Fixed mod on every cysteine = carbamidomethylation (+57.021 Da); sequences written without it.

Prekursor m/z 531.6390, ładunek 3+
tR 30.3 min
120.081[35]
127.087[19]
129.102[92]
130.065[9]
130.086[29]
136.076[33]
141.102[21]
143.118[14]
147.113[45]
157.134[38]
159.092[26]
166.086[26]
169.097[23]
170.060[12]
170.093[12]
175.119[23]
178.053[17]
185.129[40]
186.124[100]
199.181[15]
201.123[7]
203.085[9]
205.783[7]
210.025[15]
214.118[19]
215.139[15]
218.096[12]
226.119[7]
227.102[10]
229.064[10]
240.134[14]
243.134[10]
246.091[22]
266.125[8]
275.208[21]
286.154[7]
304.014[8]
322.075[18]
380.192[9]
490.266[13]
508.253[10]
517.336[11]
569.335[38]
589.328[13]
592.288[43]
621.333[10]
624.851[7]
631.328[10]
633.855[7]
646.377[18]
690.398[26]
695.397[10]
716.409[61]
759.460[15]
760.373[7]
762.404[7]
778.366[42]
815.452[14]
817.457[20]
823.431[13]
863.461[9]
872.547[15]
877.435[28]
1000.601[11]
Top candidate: NVLEHQLLELEKK (prob. 99%)
Modifications: none
Elemental formula: C71H121N19O22
Calculated mass: 1591.8934 Da
Bond coverage: 10 of 12
Source protein: Centrosome-associated protein CEP250 (CEP250, Q9BV73)
Location: 1522-1534
Species: Homo sapiens
Stretches of unproven order: N1-V2, L10-E11
Peak identities: 129.102 (y1-H2O+), 130.086 (y1-NH3+), 147.113 (y1+), 186.124 (a2+), 214.118 (b2+), 275.208 (y2+), 380.192 (int LEH), 508.253 (int LEHQ), 517.336 (y4+), 569.335 (y9++), 624.851 (y10-H2O++), 633.855 (y10++), 646.377 (y5+), 690.398 (y11++), 759.460 (y6+), 872.547 (y7+), 1000.601 (y8+)

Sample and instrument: Derived from Homo sapiens. Single oocytes lysed in RapiGest, reduced with DTT, alkylated with iodoacetamide, digested with trypsin, desalted on StageTips; label-free LC-MS/MS on a Q Exactive HF. The sample: material: oocyte (single cell); time: germinal vesicle stage; treatment: none (immature). Protease for the digest: trypsin. Fragmentation by HCD; spectra measured on Q Exactive HF.